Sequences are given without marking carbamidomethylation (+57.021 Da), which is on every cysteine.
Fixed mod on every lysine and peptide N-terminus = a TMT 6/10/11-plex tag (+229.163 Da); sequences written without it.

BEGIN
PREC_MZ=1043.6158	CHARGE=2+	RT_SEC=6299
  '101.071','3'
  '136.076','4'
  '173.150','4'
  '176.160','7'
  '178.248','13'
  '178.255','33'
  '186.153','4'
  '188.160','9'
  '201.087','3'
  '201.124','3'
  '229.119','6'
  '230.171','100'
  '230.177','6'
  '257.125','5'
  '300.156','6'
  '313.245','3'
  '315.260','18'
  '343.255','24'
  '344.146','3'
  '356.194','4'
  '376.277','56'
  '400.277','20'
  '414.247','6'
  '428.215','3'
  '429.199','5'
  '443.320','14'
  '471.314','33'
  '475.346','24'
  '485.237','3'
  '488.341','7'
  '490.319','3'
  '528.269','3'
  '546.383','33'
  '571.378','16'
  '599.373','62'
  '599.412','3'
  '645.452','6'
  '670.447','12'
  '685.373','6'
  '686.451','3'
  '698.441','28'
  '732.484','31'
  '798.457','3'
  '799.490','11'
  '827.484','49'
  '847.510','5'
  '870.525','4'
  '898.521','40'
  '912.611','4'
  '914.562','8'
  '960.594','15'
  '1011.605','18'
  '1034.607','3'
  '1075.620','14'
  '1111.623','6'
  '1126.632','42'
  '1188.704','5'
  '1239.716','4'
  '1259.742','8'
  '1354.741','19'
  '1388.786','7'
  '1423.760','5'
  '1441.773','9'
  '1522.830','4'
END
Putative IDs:
1. LGAQVEAIDLDSVAVK (99%)
Modifications: only the fixed ones
Monoisotopic mass: 2085.2087 Da
Precursor mass error: +4.0 ppm
Backbone bonds with an ion: 15 of 15
Taxon: Desulfitobacterium hafniense
Observed mass: 2085.217 Da
Order not shown by the fragments: none
Fragment matches:
- 101.071: Q immonium
- 201.087: int. EA
- 201.124: int. VE-CO
- 229.119: int. VE
- 230.171: intact tag
- 257.125: int. GAQ
- 300.156: int. VEA
- 315.260: a1
- 343.255: b1
- 344.146: int. DLD
- 356.194: int. GAQV
- 376.277: y1
- 400.277: b2
- 428.215: int. AQVE
- 429.199: int. EAID
- 443.320: a3
- 471.314: b3
- 475.346: y2
- 546.383: y3
- 571.378: a4
- 599.373: b4
- 645.452: y4
- 670.447: a5
- 698.441: b5
- 732.484: y5
- 799.490: a6
- 827.484: b6
- 847.510: y6
- 870.525: a7
- 898.521: b7
- 960.594: y7
- 1011.605: b8
- 1034.607: prec-H2O^2
- 1075.620: y8
- 1126.632: b9
- 1188.704: y9
- 1239.716: b10
- 1259.742: y10
- 1354.741: b11
- 1388.786: y11
- 1423.760: b12-H2O
- 1441.773: b12
- 1522.830: b13-H2O

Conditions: Organism: Desulfitobacterium hafniense DCB-2. Experimental condition: strain: DCB-2; material: cells; extract: OFF-Gel peptide fraction; fraction: 01. For digestion, trypsin was used. Spectra from Orbitrap Fusion Lumos, fragmentation method HCD.